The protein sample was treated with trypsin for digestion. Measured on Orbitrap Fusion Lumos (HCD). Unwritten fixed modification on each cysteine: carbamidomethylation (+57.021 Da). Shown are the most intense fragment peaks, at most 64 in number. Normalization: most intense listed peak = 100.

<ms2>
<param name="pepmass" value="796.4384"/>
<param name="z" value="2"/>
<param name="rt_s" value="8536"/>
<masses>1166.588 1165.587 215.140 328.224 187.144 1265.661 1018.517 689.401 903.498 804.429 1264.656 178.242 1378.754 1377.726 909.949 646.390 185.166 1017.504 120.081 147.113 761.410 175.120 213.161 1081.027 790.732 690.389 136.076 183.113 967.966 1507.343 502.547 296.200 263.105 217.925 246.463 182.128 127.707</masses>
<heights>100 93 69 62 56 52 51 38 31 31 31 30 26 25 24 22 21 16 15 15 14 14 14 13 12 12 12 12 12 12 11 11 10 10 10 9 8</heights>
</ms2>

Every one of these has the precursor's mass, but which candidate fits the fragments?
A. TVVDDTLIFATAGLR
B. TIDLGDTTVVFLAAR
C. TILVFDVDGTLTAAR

C, peptide TILVFDVDGTLTAAR. The b and y ion matches total 1 for A, 3 for B and 10 for C.

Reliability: very strong, 99%
Ions assigned: 1166.588 y11+ iso1 | 1165.587 y11+ | 215.140 b2+ | 328.224 b3+ | 187.144 a2+ | 1018.517 y10+ | 689.401 y7+ | 903.498 b8+ | 804.429 y8+ | 1264.656 y12+ | 1377.726 y13+ | 185.166 int(LV-CO) | 120.081 imm F | 175.120 y1+ | 213.161 int(LV) | 263.105 int(FD)